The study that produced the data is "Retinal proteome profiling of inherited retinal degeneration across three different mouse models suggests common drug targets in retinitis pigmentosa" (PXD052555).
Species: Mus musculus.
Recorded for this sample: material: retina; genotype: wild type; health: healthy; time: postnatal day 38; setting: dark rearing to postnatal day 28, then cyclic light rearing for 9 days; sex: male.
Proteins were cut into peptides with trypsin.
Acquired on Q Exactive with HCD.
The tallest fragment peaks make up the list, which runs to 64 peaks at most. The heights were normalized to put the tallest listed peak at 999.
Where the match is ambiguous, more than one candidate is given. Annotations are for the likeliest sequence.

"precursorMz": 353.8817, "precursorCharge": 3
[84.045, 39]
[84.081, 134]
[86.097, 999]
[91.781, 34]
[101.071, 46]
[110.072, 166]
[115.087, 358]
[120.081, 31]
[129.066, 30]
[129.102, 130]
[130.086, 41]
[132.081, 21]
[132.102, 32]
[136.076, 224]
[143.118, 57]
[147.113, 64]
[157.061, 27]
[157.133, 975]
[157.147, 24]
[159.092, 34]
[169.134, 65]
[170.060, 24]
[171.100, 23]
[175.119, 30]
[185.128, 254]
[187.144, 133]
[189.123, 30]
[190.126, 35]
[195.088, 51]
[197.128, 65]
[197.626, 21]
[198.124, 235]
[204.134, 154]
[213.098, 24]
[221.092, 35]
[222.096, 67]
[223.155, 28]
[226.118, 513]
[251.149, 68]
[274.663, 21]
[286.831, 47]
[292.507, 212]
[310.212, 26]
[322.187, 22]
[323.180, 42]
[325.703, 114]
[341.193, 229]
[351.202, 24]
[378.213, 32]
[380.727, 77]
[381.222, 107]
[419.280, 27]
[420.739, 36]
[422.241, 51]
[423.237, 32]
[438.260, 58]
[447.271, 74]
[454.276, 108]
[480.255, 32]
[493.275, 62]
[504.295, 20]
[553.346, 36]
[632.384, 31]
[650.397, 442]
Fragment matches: 147.11: y1 | 204.13: y2 | 341.19: y3 | 171.10: y3++ | 454.28: y4 | 553.35: y5 | 650.40: y6 | 325.70: y6++ | 438.26: y8++ | 292.51: y8+++ | 185.13: b2 | 129.10: y1-H2O | 130.09: y1-NH3 | 323.18: y3-H2O | 381.22: y7-NH3++ | 157.13: a2 | 169.13: internal PV-CO | 195.09: internal HG | 197.13: internal PV | 198.12: internal PQ-CO | 223.16: internal LH-CO | 226.12: internal PQ | 251.15: internal LH | 310.21: internal PVL | 422.24: internal PQPV | 447.27: internal PVLH | 504.30: internal PVLHG | 84.05: imm Q-NH3 | 84.08: imm K-NH3 | 86.10: imm L/I | 101.07: imm Q | 110.07: imm H
Rank 1: ALPQPVLHGK
Estimated confidence: near certain
PTMs: none; Chemical formula: C49H82N14O12; Monoisotopic mass: 1058.6237 Da; Mass error: -0.4 ppm; Bonds covered: 7 of 9; From protein: Cyclic nucleotide-gated channel beta-1 (Cngb1, E1AZ71); Residues: 293-302; Observed mass: 1058.623 Da; Residues whose order the peaks leave open: A1-L2, P3-Q4